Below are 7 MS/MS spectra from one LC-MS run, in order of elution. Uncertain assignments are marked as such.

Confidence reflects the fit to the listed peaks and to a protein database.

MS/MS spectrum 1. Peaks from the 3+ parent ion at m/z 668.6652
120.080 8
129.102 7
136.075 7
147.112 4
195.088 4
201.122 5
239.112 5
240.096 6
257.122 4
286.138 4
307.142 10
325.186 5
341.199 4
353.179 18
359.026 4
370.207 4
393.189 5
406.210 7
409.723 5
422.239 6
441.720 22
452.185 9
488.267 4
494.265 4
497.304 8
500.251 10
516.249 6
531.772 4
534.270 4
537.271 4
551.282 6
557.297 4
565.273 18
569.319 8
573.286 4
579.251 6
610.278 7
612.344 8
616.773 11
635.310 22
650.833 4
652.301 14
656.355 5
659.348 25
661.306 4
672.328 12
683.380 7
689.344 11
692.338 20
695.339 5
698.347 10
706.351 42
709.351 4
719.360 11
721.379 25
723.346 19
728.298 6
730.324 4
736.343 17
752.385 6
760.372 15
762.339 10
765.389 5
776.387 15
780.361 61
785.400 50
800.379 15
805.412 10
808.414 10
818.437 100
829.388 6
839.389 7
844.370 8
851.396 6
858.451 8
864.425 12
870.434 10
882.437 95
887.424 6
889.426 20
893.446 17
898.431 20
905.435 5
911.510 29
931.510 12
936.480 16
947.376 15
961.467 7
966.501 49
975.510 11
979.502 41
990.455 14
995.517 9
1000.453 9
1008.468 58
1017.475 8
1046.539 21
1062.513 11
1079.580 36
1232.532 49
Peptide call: GHQELSAGIDLPSFEM(ox)KK picked at isotope +1
ID confidence: confident
Runners-up: none
Ion assignments: 147.11 is y1, 422.24 is y3, 551.28 is y4, 698.35 is y5, 785.40 is y6, 393.19 is y6++, 882.44 is y7, 441.72 is y7++, 995.52 is y8, 195.09 is b2, 452.19 is b4, 565.27 is b5, 652.30 is b6, 723.35 is b7, 780.36 is b8, 893.45 is b9, 1008.47 is b10, 129.10 is y1-H2O, 534.27 is y4-NH3, 818.44 is y7-CH4SO, 864.43 is y7-H2O, 409.72 is y7-CH4SO++, 1046.54 is y9-CH4SO, 762.34 is b8-H2O, 990.46 is b10-H2O, 537.27 is a5, 695.34 is a7, 286.14 is int. GID, 120.08 is F immonium

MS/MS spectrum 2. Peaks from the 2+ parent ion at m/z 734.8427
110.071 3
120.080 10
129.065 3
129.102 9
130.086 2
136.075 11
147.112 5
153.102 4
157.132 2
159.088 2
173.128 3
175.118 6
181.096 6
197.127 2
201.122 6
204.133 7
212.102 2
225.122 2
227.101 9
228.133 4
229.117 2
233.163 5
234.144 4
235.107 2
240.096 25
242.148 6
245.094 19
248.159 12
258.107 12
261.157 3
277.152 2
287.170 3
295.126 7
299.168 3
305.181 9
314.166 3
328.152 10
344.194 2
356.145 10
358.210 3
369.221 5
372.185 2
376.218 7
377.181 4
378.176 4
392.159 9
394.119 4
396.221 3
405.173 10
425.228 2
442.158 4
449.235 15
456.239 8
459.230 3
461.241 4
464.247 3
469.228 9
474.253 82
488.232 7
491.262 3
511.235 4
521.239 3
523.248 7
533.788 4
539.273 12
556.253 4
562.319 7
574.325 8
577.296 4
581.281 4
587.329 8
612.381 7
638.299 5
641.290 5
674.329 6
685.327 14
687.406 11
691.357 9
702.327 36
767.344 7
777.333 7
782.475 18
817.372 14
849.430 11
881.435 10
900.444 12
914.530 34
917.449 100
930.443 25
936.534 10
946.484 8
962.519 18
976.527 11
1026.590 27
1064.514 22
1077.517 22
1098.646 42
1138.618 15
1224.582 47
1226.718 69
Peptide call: PM(ox)FFLDYYATGK
ID confidence: confident
Runners-up: none
Ion assignments: 147.11 is y1, 204.13 is y2, 305.18 is y3, 376.22 is y4, 539.27 is y5, 702.33 is y6, 817.37 is y7, 930.44 is y8, 1077.52 is y9, 1224.58 is y10, 245.09 is b2, 392.16 is b3, 767.34 is b6, 129.10 is y1-H2O, 130.09 is y1-NH3, 287.17 is y3-H2O, 358.21 is y4-H2O, 685.33 is y6-NH3, 181.10 is b2-CH4SO, 442.16 is int. DYY, 523.25 is int. FFLD, 120.08 is F immonium, 136.08 is Y immonium

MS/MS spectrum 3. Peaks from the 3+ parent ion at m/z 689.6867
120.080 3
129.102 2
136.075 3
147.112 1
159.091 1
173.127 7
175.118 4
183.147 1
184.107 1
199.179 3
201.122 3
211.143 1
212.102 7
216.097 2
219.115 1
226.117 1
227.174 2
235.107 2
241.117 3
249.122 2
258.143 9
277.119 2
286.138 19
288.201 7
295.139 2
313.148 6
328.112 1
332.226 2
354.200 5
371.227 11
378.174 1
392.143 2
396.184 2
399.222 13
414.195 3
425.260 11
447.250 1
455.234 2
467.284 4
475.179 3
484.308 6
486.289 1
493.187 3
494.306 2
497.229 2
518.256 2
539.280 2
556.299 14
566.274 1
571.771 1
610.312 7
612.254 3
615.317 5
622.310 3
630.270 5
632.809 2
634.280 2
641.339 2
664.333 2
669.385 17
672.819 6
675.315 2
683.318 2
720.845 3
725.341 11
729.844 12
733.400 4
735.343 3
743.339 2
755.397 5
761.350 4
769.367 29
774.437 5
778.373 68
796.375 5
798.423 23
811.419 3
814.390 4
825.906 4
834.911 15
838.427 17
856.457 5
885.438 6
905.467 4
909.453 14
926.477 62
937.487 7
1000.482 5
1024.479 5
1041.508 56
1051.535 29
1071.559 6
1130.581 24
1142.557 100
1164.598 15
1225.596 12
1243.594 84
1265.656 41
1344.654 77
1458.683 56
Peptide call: unassigned

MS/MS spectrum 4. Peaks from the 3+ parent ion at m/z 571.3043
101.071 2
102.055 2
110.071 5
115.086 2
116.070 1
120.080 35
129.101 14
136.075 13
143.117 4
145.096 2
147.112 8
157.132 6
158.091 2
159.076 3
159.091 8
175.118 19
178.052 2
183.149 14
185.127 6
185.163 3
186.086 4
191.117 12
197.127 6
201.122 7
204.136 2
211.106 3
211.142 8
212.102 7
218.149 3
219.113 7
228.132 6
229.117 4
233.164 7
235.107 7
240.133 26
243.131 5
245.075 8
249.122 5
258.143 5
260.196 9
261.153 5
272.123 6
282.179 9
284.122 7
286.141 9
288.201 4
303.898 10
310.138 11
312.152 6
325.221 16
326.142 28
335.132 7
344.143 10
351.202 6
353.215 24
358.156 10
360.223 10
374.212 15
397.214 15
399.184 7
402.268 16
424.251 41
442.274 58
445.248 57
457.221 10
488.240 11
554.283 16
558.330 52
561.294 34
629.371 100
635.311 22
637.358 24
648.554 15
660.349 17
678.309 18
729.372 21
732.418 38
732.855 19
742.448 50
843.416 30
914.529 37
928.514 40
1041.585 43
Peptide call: ADVDGLPETALALAAQR picked at isotope +1
ID confidence: confident
Runners-up: none
Ion assignments: 175.12 is y1, 374.21 is y3, 445.25 is y4, 558.33 is y5, 629.37 is y6, 742.45 is y7, 914.53 is y9, 286.14 is b3, 158.09 is y1-NH3, 159.08 is a2, 258.14 is a3, 272.12 is int. VDG, 399.18 is int. PETA, 101.07 is Q immonium, 102.06 is E immonium

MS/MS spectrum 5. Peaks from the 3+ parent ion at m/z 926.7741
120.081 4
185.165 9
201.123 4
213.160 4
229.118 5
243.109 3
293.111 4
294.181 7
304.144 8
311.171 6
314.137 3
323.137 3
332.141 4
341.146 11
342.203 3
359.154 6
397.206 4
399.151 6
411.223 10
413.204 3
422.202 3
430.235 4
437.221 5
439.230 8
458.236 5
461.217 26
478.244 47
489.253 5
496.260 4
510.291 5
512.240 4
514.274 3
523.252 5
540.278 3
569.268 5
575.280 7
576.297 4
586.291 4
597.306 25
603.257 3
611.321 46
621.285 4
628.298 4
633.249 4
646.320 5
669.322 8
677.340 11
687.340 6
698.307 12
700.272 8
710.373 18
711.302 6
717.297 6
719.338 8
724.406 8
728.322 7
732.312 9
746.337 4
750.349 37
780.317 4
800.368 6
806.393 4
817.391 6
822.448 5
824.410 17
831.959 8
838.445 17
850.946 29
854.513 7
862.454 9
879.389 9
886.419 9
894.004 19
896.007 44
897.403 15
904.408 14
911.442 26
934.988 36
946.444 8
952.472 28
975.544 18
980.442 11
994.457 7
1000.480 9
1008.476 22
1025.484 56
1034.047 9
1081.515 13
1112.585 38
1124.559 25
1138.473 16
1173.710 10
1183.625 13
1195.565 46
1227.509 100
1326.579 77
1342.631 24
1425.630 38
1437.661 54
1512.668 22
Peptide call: VDGSVYEFPVNQTFNENQITW(ox)FK
ID confidence: likely
Runners-up: none
Ion assignments: 294.18 is y2, 496.26 is y3, 597.31 is y4, 838.45 is y6, 952.47 is y7, 1081.52 is y8, 1195.57 is y9, 1342.63 is y10, 359.15 is b4, 621.29 is b6, 897.40 is b8, 994.46 is b9, 478.24 is y3-H2O, 341.15 is b4-H2O, 732.31 is b7-H2O, 879.39 is b8-H2O, 120.08 is F immonium

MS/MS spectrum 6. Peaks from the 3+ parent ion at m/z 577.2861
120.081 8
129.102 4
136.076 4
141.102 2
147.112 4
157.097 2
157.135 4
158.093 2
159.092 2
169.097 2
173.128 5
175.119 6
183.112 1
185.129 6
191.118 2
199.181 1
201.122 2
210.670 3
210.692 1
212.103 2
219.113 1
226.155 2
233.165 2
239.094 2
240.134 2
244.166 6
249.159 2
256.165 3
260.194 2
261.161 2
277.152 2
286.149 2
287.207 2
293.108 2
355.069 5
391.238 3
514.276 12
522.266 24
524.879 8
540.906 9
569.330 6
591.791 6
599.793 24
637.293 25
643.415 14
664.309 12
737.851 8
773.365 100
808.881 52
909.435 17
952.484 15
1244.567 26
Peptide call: LAAFEALGNAIDFAER with a sodium ion in place of a proton (+21.982 Da) (unlocalised)
ID confidence: probable
Runners-up: none
Ion assignments: 175.12 is y1, 522.27 is y4, 637.29 is y5, 664.31 is y12++, 737.85 is y13++, 773.37 is y14++, 808.88 is y15++, 185.13 is b2, 256.17 is b3, 909.44 is b9, 158.09 is y1-NH3, 286.15 is y2-H2O, 157.14 is a2, 191.12 is int. AF-CO, 219.11 is int. AF, 120.08 is F immonium

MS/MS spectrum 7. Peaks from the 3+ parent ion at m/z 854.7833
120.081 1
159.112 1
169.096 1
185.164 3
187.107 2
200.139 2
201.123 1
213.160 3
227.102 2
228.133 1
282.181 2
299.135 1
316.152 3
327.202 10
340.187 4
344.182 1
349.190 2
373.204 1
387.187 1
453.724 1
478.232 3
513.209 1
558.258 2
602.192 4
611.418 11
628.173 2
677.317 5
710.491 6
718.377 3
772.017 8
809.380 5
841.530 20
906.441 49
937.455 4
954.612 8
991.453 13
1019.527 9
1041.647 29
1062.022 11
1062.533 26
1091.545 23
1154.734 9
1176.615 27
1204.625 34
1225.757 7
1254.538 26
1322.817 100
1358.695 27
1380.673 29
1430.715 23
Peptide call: unidentified

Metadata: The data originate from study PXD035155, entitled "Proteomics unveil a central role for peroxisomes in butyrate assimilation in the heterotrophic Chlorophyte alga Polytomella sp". Species of origin: Polytomella sp. SAG 198.80. The peptides result from digestion with trypsin. Run on Q Exactive HF.